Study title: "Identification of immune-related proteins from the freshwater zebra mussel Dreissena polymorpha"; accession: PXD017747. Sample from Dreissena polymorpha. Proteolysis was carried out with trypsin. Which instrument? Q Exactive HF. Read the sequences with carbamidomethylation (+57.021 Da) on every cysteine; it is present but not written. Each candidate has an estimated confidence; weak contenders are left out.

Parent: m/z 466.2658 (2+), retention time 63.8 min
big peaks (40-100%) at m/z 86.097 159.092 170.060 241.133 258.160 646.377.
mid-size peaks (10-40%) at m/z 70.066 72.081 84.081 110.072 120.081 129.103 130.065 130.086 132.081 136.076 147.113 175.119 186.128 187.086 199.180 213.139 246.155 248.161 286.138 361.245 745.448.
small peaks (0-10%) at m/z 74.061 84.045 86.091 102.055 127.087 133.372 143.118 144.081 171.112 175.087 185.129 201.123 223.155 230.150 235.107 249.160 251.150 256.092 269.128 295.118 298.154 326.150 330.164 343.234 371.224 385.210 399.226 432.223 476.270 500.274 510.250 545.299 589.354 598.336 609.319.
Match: WVGLDLTK
Confidence in the match: high, 99%
Modified residues: none; Formula: C44H70N10O12; Theoretical neutral mass: 930.5175 Da; Explained intensity: 54%; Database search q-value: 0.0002; Protein match: T-complex protein 1 subunit alpha (DPMN_102628, A0A9D4LJC9); Residues the ladder does not order: none
Annotation: y1 (147.113); y2 (248.161); y3 (361.245); y4 (476.270); y5 (589.354); y6 (646.377); y7 (745.448); y1-18 (129.103); y1-17 (130.086); y2-18 (230.150); y3-18 (343.234); a2 (258.160); int GL-28 (143.118); int GL (171.112); int GLD (286.138); int DLT (330.164); int VGLD (385.210); int GLDL (399.226); imm(V) (72.081); imm(T) (74.061); imm(K-17) (84.081); imm(L/I) (86.097); imm(W) (159.092)